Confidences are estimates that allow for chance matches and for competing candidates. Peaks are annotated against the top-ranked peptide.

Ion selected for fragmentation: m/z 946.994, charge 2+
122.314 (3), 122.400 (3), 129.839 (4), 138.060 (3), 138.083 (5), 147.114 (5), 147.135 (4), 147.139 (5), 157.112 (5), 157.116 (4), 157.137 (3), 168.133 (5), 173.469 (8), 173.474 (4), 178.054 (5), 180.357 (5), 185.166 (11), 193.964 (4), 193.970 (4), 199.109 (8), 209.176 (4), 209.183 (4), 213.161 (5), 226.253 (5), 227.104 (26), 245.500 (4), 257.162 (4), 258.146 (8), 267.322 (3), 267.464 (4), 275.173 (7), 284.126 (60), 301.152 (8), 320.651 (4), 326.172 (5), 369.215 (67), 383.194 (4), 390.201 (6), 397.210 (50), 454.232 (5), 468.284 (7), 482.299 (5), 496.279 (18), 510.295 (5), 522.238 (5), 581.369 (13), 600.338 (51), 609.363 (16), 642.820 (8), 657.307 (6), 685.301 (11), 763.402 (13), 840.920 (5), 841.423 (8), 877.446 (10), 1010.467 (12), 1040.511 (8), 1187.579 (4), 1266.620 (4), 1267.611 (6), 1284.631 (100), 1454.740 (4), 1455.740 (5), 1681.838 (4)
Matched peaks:
y1: 147.114
y2: 275.173
y3: 390.201
y5: 600.338
y6: 763.402
y7: 877.446
y8: 1040.511
y9: 1187.579
y10: 1284.631
y10 2+: 642.820
y12: 1454.740
y14 2+: 840.920
b2: 213.161
b5: 496.279
b6: 609.363
y2-H2O: 257.162
y2-NH3: 258.146
y10-H2O: 1266.620
y10-NH3: 1267.611
a2: 185.166
a5: 468.284
a6: 581.369
internal PE-CO: 199.109
internal PE: 227.104
internal PEG: 284.126
internal PLD: 326.172
internal LPEG: 397.210
internal PLDQ: 454.232
internal PFYN: 522.238
internal PFYNY: 685.301
y14 2+ M+1: 841.423
y12 M+1: 1455.740
Best match: VLPEGIPFYNYPLDQK
Posterior probability: 99%
PTMs: none; Calculated mass: 1891.9720 Da; Share of listed intensity explained: 70%; Bond coverage: 12 of 15; Measured neutral mass: 1891.973 Da; Residues the ladder does not order: V1-L2, P3-E4, P12-L13

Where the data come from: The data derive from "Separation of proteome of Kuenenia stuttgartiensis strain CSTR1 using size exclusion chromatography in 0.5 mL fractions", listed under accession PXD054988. The sample comes from Candidatus Kuenenia stuttgartensis. Recorded for this sample: run type: fraction series; strain: CSTR1; material: cell extract; extract: size exclusion fraction F4 (0.5 mL); fraction: F4. The protease used was trypsin. The measurements used Orbitrap Fusion as the mass spectrometer and HCD for fragmentation.